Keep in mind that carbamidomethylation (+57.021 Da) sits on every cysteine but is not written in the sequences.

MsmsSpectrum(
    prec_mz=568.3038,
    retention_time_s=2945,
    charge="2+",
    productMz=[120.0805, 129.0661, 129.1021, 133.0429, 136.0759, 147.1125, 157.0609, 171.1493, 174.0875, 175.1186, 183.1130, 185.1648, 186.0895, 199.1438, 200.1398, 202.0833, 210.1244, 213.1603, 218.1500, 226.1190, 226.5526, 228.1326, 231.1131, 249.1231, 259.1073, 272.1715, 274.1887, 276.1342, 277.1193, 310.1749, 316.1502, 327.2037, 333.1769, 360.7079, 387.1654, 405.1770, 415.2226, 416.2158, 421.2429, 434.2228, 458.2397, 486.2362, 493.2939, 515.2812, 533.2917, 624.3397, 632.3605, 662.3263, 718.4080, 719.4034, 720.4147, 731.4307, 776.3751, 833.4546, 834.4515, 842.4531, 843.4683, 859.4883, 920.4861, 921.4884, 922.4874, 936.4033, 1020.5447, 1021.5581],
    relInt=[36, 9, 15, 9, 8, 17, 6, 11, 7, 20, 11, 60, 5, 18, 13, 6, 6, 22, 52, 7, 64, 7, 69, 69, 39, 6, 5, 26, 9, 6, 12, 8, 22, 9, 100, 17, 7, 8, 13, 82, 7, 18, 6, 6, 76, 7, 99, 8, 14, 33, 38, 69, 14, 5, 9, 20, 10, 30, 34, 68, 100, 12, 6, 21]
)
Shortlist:
#1 EFQVVVTDAK [0.99]
Modifications: none | Chemical formula: C51H82N12O17 | Calculated monoisotopic mass: 1134.5921 Da | Backbone bonds with an ion: 8 of 9 | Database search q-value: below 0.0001 | Protein: Fervidolysin (fls, Q93LQ6)
Peak annotations:
m/z 147.1125: y1
m/z 218.1500: y2
m/z 333.1769: y3
m/z 434.2228: y4
m/z 533.2917: y5
m/z 632.3605: y6
m/z 731.4307: y7
m/z 859.4883: y8
m/z 277.1193: b2
m/z 405.1770: b3
m/z 129.1021: y1-H2O
m/z 200.1398: y2-H2O
m/z 316.1502: y3-NH3
m/z 416.2158: y4-H2O
m/z 515.2812: y5-H2O
m/z 421.2429: y8-H2O 2+
m/z 259.1073: b2-H2O
m/z 387.1654: b3-H2O
m/z 486.2362: b4-H2O
m/z 249.1231: a2
m/z 171.1493: int(VV-CO)
m/z 199.1438: int(VV)
m/z 228.1326: int(QV)
m/z 276.1342: int(FQ)
m/z 327.2037: int(QVV)
m/z 120.0805: F immonium

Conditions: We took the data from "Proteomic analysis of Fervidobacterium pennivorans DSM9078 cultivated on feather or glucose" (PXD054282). Sample species: Fervidobacterium pennivorans DSM 9078. Digestion enzyme: trypsin. Analysis was carried out on Orbitrap Exploris 480.